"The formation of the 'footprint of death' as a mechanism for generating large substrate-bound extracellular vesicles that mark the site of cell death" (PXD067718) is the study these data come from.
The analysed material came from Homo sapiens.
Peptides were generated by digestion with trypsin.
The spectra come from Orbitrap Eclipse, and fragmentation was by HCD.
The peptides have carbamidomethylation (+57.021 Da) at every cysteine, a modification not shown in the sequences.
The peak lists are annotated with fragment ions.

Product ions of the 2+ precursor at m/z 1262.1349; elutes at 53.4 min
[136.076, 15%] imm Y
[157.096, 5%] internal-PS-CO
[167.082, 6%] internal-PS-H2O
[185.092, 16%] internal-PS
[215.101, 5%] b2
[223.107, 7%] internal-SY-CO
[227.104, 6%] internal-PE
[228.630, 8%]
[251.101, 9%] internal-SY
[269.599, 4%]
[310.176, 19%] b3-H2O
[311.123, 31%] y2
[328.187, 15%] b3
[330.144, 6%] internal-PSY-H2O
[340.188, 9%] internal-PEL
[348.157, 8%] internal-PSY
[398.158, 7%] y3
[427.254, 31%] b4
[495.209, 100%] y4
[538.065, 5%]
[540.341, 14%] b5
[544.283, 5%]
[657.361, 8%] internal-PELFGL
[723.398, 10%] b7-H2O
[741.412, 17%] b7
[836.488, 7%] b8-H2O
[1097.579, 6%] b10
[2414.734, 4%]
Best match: (ac)-ATLVLNSLQDFQPELFGLPSYE [tentative]